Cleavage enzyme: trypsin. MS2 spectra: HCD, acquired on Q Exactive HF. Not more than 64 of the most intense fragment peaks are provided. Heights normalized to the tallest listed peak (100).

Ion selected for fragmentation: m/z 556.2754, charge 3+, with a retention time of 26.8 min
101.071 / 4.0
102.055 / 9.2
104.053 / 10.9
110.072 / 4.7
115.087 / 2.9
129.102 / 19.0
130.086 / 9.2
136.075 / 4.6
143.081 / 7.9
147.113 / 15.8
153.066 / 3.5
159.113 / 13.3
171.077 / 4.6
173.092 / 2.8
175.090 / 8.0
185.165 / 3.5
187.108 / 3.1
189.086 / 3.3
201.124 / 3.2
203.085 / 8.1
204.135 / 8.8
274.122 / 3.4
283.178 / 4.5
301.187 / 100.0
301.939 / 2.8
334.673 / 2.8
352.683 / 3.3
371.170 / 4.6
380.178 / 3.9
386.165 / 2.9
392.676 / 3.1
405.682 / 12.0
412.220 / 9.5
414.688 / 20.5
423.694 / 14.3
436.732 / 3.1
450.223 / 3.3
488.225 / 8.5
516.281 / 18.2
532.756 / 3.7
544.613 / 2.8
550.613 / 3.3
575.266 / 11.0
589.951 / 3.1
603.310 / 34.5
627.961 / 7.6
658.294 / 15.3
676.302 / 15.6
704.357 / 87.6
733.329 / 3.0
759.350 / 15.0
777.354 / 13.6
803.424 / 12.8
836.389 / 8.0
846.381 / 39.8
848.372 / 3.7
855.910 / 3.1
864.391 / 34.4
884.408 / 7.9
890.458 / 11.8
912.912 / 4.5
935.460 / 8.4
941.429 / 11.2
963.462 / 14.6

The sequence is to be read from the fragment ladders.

In neutral form, the 3+ precursor at m/z 556.2754 has a mass of 1665.804 Da.

The y ions, taken from the C-terminus, build up from water plus a proton (19.018):
y1 147.113: +128.095 = K
y2 204.135: +57.022 = G
y3 301.187: +97.052 = P
y5 516.281: +215.094 = possibly N + T, or Q + S
y6 603.310: +87.029 = S
y7 704.357: +101.047 = T
y8 803.424: +99.067 = V
y9 890.458: +87.034 = S
What remains between the final y ion and the whole peptide (MH+)? 776.35 = a gap (residues unknown)

b series from the N-terminal end, starting value H+ (1.007):
b 488.225: +487.218 = a gap (residues unknown)
b 575.266: +87.041 = S
b 676.302: +101.036 = T
b 777.354: +101.052 = T
b 864.391: +87.037 = S
b 963.462: +99.071 = V

So far the sequence reads [487.218 Da]STTSVTS[215.094 Da]PGK, with masses in place of the unread parts.

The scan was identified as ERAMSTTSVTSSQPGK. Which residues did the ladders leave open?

Gap 487.218 -> ERAM (487.221)
Gap 215.094 -> SQ (215.091)
Its calculated mass is 1665.799 Da, and the precursor gives 1665.804.

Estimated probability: 0.99
Annotation:
101.07	imm(Q)
102.06	a1
104.05	imm(M)
129.10	y1-18
130.09	y1-17
147.11	y1
171.08	internal ST-18
175.09	internal AM-28
187.11	y2-17
189.09	internal ST
201.12	internal VT
203.09	internal AM
204.14	y2
283.18	y3-18
301.19	y3
352.68	y7^2
380.18	b7-18^2
412.22	y4-17
423.69	b8-18^2
436.73	y9-18^2
488.23	b4
516.28	y5
532.76	b10^2
575.27	b5
603.31	y6
658.29	b6-18
676.30	b6
704.36	y7
759.35	b7-18
777.35	b7
803.42	y8
836.39	a8
846.38	b8-18
864.39	b8
890.46	y9
935.46	a9
963.46	b9